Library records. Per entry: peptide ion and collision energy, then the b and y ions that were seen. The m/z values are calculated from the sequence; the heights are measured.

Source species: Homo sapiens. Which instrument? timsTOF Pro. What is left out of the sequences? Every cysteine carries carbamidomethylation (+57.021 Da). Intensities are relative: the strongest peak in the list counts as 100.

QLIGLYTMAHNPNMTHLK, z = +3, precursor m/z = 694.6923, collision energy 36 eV
```text
'242.150','89' b2
'397.256','69' y3
'498.303','47' y4
'546.274','80' y9++
'629.344','81' y5
'697.837','99' y12++
'779.369','96' y13++
'840.440','67' y7
'864.421','93' y15++
'920.964','100' y16++
'954.483','67' y8
```

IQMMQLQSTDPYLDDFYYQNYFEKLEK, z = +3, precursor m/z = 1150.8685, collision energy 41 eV
```text
'373.190','43' b3
'389.239','33' y3
'504.231','30' b4
'632.289','37' b5
'646.377','44' y5
'745.374','100' b6
'873.432','40' b7
'951.433','50' y14++
'960.464','13' b8
'1061.512','55' b9
'1138.033','47' y17++
'1176.539','36' b10
'1195.547','36' y18++
'1246.071','28' y19++
'1289.587','36' y20++
'1353.616','47' y21++
'1410.158','50' y22++
'1539.708','32' y24++
```

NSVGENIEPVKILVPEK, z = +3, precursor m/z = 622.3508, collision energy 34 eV
```text
'301.151','72' b3
'373.208','68' y3
'413.773','100' y7++
'472.277','39' y4
'698.445','36' y6
'746.922','6' b14++
'754.440','6' y13++
'782.951','86' y14++
'832.485','46' y15++
'876.001','6' y16++
'1022.661','58' y9
```

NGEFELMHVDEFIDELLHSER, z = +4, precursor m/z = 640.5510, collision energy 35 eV
```text
'321.172','100' y5++
'528.253','98' y4
'529.242','28' b9++
'577.225','43' b5
'629.825','79' y10++
'641.337','69' y5
'694.346','28' y11++
'754.421','53' y6
'869.923','80' y14++
'883.463','41' y7
'998.490','35' y8
'1111.574','17' y9
'1258.643','34' y10
```

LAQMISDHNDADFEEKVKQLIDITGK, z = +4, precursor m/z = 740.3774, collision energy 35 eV
```text
'305.182','75' y3
'313.187','51' b3
'418.266','74' y4
'444.228','69' b4
'508.311','100' y9++
'533.293','83' y5
'557.312','99' b5
'621.893','87' y11++
'644.344','70' b6
'646.377','38' y6
'686.414','83' y12++
'759.461','22' y7
'824.469','45' y14++
'887.520','42' y8
'975.015','48' y17++
'1015.615','81' y9
'1114.683','44' y10
```

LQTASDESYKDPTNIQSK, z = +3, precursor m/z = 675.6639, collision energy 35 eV
```text
'234.145','77' y2
'242.150','81' b2
'362.203','80' y3
'475.287','80' y4
'589.330','8' y5
'597.312','100' y10++
'616.294','76' b6
'690.378','85' y6
'705.349','68' y12++
'745.336','72' b7
'762.862','83' y13++
'787.431','42' y7
'806.378','46' y14++
'832.368','72' b8
'841.897','84' y15++
'892.421','46' y16++
'902.458','41' y8
'1030.553','37' y9
```

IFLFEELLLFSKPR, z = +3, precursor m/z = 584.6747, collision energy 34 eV
```text
'400.267','49' y3
'487.299','68' y4
'487.313','73' y8++
'616.356','80' y10++
'634.367','82' y5
'747.451','59' y6
'860.535','38' y7
'892.482','100' b7
'973.619','48' y8
'1102.662','33' y9
'1231.704','41' y10
```

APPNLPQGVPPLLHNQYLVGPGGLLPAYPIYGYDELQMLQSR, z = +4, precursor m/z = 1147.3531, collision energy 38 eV
```text
'390.210','57' y3
'503.294','83' y4
'634.334','66' y5
'670.319','64' y11++
'751.851','87' y12++
'874.478','28' b9
'938.451','90' y15++
'1004.519','59' y8
'1068.584','100' b11
'1159.126','100' b23++
'1272.210','77' b25++
'1339.631','43' y11
```

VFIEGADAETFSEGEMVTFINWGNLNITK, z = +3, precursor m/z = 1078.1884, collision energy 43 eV
```text
'360.228','100' b3
'489.271','73' b4
'546.292','28' b5
'586.825','97' y10++
'617.329','67' b6
'702.414','90' y6
'732.356','80' b7
'759.436','90' y7
'760.417','64' y13++
'803.393','100' b8
'932.436','57' b9
'945.515','71' y8
'1059.558','87' y9
'1172.642','58' y10
'1319.711','61' y11
'1420.758','29' y12
'1582.691','28' b15
```

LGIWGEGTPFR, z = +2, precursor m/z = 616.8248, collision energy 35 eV
```text
'284.197','68' b3
'419.240','48' y3
'520.288','94' y4
'577.309','79' y5
'706.352','41' y6
'763.373','100' y7
'949.453','40' y8
'1062.537','31' y9
'1119.558','7' y10
```

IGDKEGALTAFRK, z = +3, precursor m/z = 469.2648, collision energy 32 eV
```text
'450.282','100' y3
'521.319','50' y4
'600.299','40' b6
'622.367','48' y5
'671.336','26' b7
'735.451','81' y6
'784.420','44' b8
'806.488','65' y7
'863.510','69' y8
'992.552','42' y9
```

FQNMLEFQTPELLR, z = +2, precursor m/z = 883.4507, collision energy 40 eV
```text
'276.134','47' b2
'390.177','63' b3
'401.287','71' y3
'521.218','100' b4
'627.382','70' y5
'634.302','30' b5
'728.430','48' y6
'763.344','27' b6
'856.489','50' y7
'910.413','40' b7
'1003.557','6' y8
'1038.471','40' b8
'1132.600','42' y9
'1139.519','23' b9
'1245.684','44' y10
'1490.767','18' y12
```

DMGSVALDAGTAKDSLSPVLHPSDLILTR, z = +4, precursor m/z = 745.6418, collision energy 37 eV
```text
'247.075','100' b2
'304.096','67' b3
'526.298','74' y9++
'615.419','31' y5
'680.901','34' y12++
'780.959','55' y14++
'789.345','54' b8
'817.478','47' y7
'824.475','48' y15++
'914.531','51' y8
'1051.589','27' y9
'1060.589','76' y20++
'1082.041','15' b22++
'1153.621','42' y22++
'1560.911','5' y14
```